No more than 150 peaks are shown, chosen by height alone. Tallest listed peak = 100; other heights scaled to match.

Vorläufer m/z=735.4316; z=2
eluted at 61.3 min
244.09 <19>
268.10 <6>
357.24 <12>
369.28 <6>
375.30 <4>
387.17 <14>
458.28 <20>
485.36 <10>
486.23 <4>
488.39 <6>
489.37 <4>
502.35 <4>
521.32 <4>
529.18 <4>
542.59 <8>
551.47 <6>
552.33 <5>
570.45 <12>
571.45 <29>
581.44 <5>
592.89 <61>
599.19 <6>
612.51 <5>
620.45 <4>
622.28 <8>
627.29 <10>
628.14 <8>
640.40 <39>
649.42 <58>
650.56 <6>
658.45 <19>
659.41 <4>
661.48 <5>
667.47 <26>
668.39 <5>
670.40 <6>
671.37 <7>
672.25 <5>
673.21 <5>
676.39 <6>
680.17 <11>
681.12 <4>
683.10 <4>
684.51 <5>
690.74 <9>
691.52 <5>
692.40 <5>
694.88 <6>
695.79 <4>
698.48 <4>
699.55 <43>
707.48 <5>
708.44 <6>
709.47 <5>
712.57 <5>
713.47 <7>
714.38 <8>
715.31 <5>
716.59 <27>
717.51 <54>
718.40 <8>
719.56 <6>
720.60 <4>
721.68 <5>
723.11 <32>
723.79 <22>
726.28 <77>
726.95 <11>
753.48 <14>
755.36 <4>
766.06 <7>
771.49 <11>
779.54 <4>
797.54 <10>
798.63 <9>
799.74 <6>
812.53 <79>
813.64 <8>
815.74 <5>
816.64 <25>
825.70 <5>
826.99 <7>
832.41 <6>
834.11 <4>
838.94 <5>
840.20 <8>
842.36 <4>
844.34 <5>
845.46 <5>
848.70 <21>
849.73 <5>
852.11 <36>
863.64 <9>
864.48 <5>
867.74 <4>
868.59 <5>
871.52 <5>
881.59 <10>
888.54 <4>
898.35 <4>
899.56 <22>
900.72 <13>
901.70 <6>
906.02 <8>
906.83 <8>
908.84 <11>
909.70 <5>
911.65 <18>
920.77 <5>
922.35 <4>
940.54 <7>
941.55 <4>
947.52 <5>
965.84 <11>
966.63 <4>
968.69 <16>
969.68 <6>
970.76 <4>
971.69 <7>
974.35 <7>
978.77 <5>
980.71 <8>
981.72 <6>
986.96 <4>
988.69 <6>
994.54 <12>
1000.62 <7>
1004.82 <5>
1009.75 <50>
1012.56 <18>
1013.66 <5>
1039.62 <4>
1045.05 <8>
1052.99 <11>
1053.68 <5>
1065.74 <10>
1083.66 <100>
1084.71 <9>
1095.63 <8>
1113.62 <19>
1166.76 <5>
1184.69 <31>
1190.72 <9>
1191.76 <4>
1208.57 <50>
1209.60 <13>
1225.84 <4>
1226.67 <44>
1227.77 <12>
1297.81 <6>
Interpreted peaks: y10 (1083.66) | y7 (812.53) | p-H2O²⁺ (726.28) | y11²⁺ (592.89) | y12²⁺ (649.42) | b12 (1226.67) | y6 (699.55) | b7-H2O or y12-H2O²⁺ (640.40) | y11 (1184.69) | y5 (571.45) | b9 (899.56) | y4 (458.28) | y2 (244.09) | b7 (658.45) | b11 (1113.62) | b10 (1012.56) | y8 (911.65) | y9 (968.69) | b4 (387.17) | b8-H2O (753.48) | b9 M+1 (900.72) | b10-H2O (994.54) | b12 M+1 (1227.77) | y3 (357.24) | b8 (771.49) | y10 M+1 (1084.71) | b11-H2O (1095.63) | y7 M+1 (813.64) | b4-H2O (369.28) | b3-H2O (268.10) | y12 (1297.81) | y9 M+1 (969.68) | y11-H2O (1166.76) | b10 M+1 (1013.66) | b7 M+1 (659.41) | b5 (502.35)
Sequence: ATLTN[+0.9840]GVLQITLPK
How sure: very high, 99%
Modifications: deamidation on N5; Theoretical neutral mass: 1468.8501 Da; Precursor mass error: -1.0 ppm; Matched intensity: 47%; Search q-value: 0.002; Observed mass: 1468.849 Da; Order taken from the database: A1-T2, P13-K14

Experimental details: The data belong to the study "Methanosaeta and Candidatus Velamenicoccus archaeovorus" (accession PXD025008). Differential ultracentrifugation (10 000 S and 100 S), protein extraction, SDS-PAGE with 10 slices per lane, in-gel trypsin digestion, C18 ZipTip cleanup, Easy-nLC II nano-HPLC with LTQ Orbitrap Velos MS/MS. Experimental condition: run type: fraction series; organism: Methanosaeta and Candidatus Velamenicoccus archaeovorus (enrichment culture); material: cells; medium: methanogenic medium with limonene as carbon source; fraction: gel slice 10. Digestion of the proteins employed trypsin. Run on LTQ Orbitrap Velos, fragmented with CID. The fragment scans are low resolution (about ±0.5 m/z).